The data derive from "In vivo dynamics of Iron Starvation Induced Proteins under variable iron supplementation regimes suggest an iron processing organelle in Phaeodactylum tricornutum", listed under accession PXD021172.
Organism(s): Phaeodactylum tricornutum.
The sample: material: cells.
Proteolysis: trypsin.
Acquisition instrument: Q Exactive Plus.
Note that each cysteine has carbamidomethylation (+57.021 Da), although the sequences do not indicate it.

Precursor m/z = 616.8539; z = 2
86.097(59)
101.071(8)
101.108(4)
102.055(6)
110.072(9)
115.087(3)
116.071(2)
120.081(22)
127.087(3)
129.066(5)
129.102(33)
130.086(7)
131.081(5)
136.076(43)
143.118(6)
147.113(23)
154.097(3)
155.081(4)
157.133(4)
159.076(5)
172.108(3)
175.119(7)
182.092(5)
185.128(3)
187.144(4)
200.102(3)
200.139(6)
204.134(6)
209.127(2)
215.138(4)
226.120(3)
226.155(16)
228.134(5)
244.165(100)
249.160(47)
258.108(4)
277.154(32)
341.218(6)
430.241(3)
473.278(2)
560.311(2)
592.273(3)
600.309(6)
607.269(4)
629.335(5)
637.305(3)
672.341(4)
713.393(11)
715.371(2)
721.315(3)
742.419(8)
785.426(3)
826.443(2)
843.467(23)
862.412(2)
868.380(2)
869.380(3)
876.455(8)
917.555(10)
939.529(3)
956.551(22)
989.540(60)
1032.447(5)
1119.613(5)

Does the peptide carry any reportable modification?
No, nothing to report.

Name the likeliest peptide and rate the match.
1. IYITLNRDPK - very high

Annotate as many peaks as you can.
244.17 [y(2)]; 989.54 [b(8)]; 86.10 [L/I immonium]; 249.16 [a(2)]; 136.08 [Y immonium]; 129.10 [y(1)-H2O]; 277.15 [b(2)]; 843.47 [y(7)]; 147.11 [y(1)]; 956.55 [y(8)]; 226.16 [y(2)-H2O]; 742.42 [y(6)]; 130.09 [y(1)-NH3]; 200.14 [LN-CO internal]; 629.34 [y(5)]; 1119.61 [y(9)]; 228.13 [LN internal]; 215.14 [IT internal]; 187.14 [IT-CO internal]; 101.11 [K immonium]; 939.53 [y(8)-NH3]; 826.44 [y(7)-NH3]; 560.31 [y(9)++]; 473.28 [b(4)-H2O]

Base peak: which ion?
That's y(2) at m/z 244.165, in other words the last 2 residues (PK), charge 1+.

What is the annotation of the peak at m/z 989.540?
Assignment for m/z 989.540: b(8), i.e. the first 8 residues (IYITLNRD), charge 1+.

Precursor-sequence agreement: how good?
By calculation the m/z is 616.8535, which means an error of +0.6 ppm.

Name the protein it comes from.
Clathrin heavy chain (CHC, B7G4Y3), residues 869 to 878.